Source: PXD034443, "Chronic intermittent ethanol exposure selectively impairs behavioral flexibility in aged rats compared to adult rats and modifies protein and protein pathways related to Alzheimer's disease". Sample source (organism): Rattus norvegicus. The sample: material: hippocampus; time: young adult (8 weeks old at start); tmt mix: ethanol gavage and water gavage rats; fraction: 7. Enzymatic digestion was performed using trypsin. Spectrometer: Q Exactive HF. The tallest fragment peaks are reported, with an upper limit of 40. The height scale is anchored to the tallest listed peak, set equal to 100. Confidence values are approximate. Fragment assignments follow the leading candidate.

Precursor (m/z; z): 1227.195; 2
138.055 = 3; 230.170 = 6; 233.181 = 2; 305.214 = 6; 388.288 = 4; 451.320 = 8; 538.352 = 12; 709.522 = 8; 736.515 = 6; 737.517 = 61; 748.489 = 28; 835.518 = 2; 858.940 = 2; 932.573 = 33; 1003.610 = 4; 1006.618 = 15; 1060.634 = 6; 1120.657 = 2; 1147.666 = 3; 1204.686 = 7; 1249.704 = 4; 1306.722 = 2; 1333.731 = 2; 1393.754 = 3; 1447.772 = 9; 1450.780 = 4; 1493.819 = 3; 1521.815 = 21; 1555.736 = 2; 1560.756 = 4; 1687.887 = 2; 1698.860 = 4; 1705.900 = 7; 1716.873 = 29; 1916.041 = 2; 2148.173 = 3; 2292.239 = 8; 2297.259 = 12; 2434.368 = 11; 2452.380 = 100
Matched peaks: y1 +K[TMTpro] = 451.320, y2 +S = 538.352, y4 +PL = 748.489, y5 +S = 835.518, y6 +P = 932.573, y7 +A = 1003.610, y8 +G = 1060.634, y9 +S = 1147.666, y10 +G = 1204.686, y11 +E = 1333.731, y12 +N = 1447.772, y15 +PGN[Deamidated] = 1716.873, y15^2 = 858.940, b1 +[TMTpro]-K[TMTpro] = 737.517, b4 +PGN[Deamidated] = 1006.618, b5 +N = 1120.657, b6 +E = 1249.704, b7 +G = 1306.722, b8 +S = 1393.754, b9 +G = 1450.780, b10 +A = 1521.815, b12 +PS = 1705.900, b14 +PL = 1916.041, y15-H2O = 1698.860, b12-H2O = 1687.887, a1 = 709.522, a10 = 1493.819, whole tag = 305.214
Shortlist: {"[TMTpro]-K[TMTpro]PGN[Deamidated]NEGSGAPSPLSK[TMTpro]": "98%"}
Modified residues: a TMTpro tag on the N-terminus, a TMTpro tag on K1, deamidation on N4 and a TMTpro tag on K16; Molecular formula: C88[13C]21H180N22[15N]6O34; Backbone bonds with an ion: 12 of 15; Taxon: Rattus norvegicus; Order not shown by the fragments: P2-N4, P13-L14